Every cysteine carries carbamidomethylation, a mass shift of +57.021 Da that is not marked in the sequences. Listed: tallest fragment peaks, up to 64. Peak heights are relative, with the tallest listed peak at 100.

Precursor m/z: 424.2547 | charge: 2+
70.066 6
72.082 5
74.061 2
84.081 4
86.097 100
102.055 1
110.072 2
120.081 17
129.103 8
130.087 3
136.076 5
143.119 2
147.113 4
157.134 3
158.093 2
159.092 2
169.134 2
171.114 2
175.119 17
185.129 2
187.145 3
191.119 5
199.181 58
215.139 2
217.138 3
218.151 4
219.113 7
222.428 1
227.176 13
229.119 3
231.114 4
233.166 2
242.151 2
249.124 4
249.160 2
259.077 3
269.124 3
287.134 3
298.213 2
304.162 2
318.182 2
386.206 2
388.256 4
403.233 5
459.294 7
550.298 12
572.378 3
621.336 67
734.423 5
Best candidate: LIAFVER, probability 99%
PTMs: none | Error: -1.8 ppm | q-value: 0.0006 | From protein: Uncharacterized protein (SMACR_01327, A0A8S8ZUZ6) | Neutral mass: 846.495 Da | Residues the ladder does not order: none
What each peak is:
72.082 imm V
86.097 imm L/I
102.055 imm E
120.081 imm F
157.134 IA-CO internal
158.093 y1-NH3
175.119 y1
185.129 IA internal
191.119 AF-CO internal
199.181 a2
219.113 AF internal
227.176 b2
229.119 VE internal
287.134 y2-NH3
298.213 b3
304.162 y2
318.182 AFV internal
386.206 y3-NH3
403.233 y3
550.298 y4
621.336 y5
734.423 y6

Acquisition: Sample source (organism): Sordaria macrospora. The sample: material: mycelium; medium: Sordaria Westergaard's medium with 50 nM biotin and 40 mg/L arginine; time: 4 days growth; treatment: biotin boost 10 µM, 30 min; extract: biotin affinity purification (Strep-Tactin). Proteolysis: trypsin. Mass spectrometer used: Q Exactive HF. These are deconvoluted peaks, so an ion of higher charge, the precursor included, can appear at its 1+ m/z.